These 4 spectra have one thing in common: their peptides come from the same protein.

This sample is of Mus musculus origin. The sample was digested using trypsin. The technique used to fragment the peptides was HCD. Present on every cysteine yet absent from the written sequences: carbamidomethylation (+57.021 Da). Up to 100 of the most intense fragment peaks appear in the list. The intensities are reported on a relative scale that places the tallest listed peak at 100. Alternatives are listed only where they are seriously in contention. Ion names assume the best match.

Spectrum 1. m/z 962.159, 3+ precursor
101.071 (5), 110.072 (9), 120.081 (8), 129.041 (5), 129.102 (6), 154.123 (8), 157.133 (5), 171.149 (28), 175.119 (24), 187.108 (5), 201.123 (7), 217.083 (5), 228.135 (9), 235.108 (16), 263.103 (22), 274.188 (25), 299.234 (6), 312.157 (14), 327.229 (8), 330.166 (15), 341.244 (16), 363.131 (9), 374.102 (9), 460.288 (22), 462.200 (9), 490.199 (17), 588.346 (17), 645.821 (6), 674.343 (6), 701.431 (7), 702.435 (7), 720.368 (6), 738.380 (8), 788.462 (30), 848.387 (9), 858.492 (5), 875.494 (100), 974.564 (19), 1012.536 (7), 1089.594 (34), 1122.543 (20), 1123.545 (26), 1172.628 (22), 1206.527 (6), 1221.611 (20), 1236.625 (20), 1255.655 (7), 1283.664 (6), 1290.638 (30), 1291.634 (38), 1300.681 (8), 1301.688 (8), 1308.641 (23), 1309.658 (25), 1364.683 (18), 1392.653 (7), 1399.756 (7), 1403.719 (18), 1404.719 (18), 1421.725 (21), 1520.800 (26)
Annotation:
immonium Q 101.071
immonium H 110.072
y1 175.119
int(VS) 187.108
int(SI) 201.123
b2 217.083
int(VQ) 228.135
y2 274.188
b3-18 312.157
b3 330.166
y4 460.288
int(VQM[Oxidation]D) 490.199
y5 588.346
b13-18(2+) 645.821
y6 701.431
b7-18 720.368
b7 738.380
y7 788.462
y8 875.494
y9 974.564
y10 1089.594
b11 1122.543
b11 M+1 1123.545
y11-64 1172.628
b12 1221.611
y11 1236.625
b13-18 1290.638
b13-18 M+1 1291.634
y12-64 1300.681
y12-64 M+1 1301.688
b13 1308.641
y12 1364.683
y13-64 1399.756
b14-18 1403.719
b14-18 M+1 1404.719
b14 1421.725
b15 1520.800
Sequences that fit: {"DTLLASHPSAEVSIVQM[Oxidation]DVSSLQSVVR": "99%"}

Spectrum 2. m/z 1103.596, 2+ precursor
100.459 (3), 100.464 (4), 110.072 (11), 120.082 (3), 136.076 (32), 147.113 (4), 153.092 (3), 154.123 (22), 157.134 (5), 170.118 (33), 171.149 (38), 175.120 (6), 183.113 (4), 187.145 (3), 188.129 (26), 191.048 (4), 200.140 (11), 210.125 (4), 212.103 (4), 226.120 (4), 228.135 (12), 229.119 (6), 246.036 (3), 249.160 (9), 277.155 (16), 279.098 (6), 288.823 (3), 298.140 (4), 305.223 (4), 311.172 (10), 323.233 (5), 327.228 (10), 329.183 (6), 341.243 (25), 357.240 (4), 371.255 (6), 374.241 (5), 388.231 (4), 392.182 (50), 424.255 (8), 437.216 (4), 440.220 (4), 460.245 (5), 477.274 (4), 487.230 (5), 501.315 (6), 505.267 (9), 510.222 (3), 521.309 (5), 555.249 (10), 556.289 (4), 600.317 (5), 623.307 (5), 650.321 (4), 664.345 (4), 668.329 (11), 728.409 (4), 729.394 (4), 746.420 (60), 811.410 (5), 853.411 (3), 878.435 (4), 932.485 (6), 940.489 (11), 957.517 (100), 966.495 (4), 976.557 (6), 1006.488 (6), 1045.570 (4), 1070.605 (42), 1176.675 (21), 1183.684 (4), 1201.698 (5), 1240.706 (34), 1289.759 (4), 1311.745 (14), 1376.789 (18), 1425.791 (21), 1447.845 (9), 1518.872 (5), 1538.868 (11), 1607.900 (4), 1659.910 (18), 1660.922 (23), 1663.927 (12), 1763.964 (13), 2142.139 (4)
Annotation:
immonium F 120.082
immonium Y 136.076
y1 147.113
int(LN-28) 200.140
int(PN) 212.103
int(PQ) 226.120
int(LN) 228.135
b2 229.119
int(YL-28) 249.160
int(YL) 277.155
int(DY) 279.098
y3 374.241
b3 392.182
int(PNPQ) 437.216
int(YLY) 440.220
a4 477.274
int(NPQF) 487.230
b4 505.267
y4 521.309
int(DYLY) 555.249
int(PQFNL) 600.317
b5-18 650.321
b5 668.329
y6-17 729.394
y6 746.420
b7-17 878.435
y8-17 940.489
y8 957.517
b8 966.495
b9-17 1006.488
y9 1070.605
y10 1183.684
y11 1240.706
y12 1311.745
y13 1425.791
y14 1538.868
Sequences that fit: {"LDYLYLNAGILPNPQFNLK": "99%"}

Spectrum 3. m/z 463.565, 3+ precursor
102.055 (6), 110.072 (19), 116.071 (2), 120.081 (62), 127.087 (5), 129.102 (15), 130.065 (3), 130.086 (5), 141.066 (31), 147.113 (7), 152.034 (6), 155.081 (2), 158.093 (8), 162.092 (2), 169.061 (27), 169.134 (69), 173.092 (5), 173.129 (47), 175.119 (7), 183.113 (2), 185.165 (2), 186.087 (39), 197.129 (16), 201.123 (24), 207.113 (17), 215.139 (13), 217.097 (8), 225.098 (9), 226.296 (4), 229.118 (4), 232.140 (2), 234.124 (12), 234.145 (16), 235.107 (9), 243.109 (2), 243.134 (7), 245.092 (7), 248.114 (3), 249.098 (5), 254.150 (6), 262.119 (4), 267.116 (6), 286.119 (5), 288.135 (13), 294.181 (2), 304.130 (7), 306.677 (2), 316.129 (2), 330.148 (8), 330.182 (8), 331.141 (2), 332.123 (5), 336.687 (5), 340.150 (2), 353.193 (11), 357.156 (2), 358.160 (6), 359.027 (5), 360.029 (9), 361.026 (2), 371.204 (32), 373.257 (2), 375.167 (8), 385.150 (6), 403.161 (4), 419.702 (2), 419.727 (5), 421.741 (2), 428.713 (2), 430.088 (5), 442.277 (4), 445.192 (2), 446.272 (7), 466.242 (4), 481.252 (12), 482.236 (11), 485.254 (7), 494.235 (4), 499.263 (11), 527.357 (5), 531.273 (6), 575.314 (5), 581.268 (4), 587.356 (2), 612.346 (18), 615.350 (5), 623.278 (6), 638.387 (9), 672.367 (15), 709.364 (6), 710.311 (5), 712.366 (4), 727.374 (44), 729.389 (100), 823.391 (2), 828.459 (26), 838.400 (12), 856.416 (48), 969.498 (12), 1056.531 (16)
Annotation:
immonium E 102.055
immonium H 110.072
immonium F 120.081
y1-18 129.102
y1-17 130.086
y1 147.113
a2 158.093
b2-17 169.061
b2 186.087
y2 234.145
y5(2+) 306.677
b3-17 316.129
int(LED-18) 340.150
y3-18 353.193
int(LED) 358.160
y3 371.204
b4-17 403.161
y7(2+) 428.713
int(SLED) 445.192
int(IQHS) 466.242
y4-18 481.252
y4-17 482.236
y8(2+) 485.254
int(DIQH) 494.235
y4 499.263
y5 612.346
y6-18 709.364
y6 727.374
y7-18 838.400
y7 856.416
y8 969.498
y9 1056.531
Sequences that fit: {"ANFSLEDIQHSK": "99%"}

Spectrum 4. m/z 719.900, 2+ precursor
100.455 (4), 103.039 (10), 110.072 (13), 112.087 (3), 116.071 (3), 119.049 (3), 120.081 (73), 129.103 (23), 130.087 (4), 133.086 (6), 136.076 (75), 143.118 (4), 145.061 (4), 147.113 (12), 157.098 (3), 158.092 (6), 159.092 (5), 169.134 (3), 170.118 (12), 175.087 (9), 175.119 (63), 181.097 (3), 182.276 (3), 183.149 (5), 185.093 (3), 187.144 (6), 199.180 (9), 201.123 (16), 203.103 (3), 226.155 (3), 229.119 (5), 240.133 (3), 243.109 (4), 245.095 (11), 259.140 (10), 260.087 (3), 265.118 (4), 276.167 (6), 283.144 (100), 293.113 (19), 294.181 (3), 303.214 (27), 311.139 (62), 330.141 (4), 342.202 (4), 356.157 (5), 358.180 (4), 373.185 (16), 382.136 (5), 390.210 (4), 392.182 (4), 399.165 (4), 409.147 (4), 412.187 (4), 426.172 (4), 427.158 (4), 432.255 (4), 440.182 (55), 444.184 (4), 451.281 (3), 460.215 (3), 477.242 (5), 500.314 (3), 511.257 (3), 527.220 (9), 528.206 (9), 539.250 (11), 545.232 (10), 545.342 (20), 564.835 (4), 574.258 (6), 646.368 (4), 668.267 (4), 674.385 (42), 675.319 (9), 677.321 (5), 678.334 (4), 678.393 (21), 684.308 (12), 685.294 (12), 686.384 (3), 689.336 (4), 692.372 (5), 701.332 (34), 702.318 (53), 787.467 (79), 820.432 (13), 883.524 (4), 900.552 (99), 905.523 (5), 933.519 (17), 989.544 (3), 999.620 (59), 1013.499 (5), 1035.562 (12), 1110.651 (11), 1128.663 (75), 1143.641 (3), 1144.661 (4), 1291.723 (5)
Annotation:
immonium R-17 112.087
immonium F 120.081
immonium Y 136.076
y1-17 158.092
y1 175.119
int(EV-28) 201.123
int(EV) 229.119
int(YE-28) 265.118
a2 283.144
int(YE) 293.113
y2 303.214
b2 311.139
int(EVL) 342.202
int(YEV) 392.182
a3 412.187
y3 432.255
b3 440.182
y8(2+) 500.314
a4 511.257
b4 539.250
y4 545.342
y9(2+) 564.835
y10(2+) 646.368
y5 674.385
y6 787.467
y7-17 883.524
y7 900.552
y8 999.620
y9-18 1110.651
y9 1128.663
y10 1291.723
Sequences that fit: {"FYEVLLELEKR": "99%"}

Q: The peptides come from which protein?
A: 3-keto-steroid reductase/17-beta-hydroxysteroid dehydrogenase 7 (Hsd17b7, O88736).

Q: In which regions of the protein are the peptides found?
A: DTLLASHPSAEVSIVQMDVSSLQSVVR (46-72), LDYLYLNAGILPNPQFNLK (84-102), ANFSLEDIQHSK (177-188), FYEVLLELEKR (312-322).

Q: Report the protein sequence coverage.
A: A total of 69 of 334 residues (21%).